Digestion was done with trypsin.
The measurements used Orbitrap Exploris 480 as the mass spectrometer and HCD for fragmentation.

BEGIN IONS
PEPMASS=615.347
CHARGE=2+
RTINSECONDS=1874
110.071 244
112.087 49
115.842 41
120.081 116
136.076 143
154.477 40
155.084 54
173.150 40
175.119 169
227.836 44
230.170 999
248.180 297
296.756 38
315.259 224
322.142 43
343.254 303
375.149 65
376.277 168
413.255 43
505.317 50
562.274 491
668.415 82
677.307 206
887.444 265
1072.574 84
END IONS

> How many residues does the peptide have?
It contains 9 residues.

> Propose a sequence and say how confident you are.
(+229.16)-IPLN(+0.98)GLGC(+57.02)R
Estimated confidence: 0.99
Other contenders: none close

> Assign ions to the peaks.
175.119 y1 +R, 562.274 y5, 677.307 y6 +N(+0.98), 887.444 y8 +PL, 343.254 b1 +(+229.16)-I, 668.415 b4 +PLN(+0.98), 375.149 y3-17, 315.259 a1, 112.087 Imm-R-17, 230.170 intact tag

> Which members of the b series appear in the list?
b1 and b4.

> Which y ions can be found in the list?
y1, y5, y6 and y8.

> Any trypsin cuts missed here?
None were missed.